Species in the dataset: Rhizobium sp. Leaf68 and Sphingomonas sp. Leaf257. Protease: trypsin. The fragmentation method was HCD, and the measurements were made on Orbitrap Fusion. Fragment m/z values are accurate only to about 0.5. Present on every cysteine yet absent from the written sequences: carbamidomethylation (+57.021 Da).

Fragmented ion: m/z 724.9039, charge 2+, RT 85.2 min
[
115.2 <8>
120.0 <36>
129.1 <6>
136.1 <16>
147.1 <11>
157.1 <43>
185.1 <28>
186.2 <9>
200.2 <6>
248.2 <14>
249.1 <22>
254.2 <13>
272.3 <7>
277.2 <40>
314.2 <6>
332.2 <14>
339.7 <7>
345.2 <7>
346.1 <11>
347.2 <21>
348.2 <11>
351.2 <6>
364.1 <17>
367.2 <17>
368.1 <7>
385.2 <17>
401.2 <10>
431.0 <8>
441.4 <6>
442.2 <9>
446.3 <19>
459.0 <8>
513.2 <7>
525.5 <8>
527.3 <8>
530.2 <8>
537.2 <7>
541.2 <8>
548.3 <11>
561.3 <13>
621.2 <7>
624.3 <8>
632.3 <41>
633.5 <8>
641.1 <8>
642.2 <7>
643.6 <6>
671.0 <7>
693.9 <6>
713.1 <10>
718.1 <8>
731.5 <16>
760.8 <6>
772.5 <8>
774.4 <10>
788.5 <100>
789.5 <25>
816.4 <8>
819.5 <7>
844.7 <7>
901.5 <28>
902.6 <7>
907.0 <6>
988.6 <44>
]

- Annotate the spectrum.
    147.1 y1
  248.2 y2
  347.2 y3
  446.3 y4
  561.3 y5
  632.3 y6
  731.5 y7
  788.5 y8
  901.5 y9
  988.6 y10
  185.1 b2
  332.2 b3
  548.3 b5
  129.1 y1-H2O
  314.2 b3-H2O
  530.2 b5-H2O
  157.1 a2
  120.0 imm(F)
  633.5 y6 13C
  789.5 y8 13C
  902.6 y9 13C

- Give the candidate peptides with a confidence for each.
  AIFESLGVADVVTK, probability 0.99

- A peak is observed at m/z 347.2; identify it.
  The ion y3 accounts for m/z 347.2: the last 3 residues (VTK), charge 1+.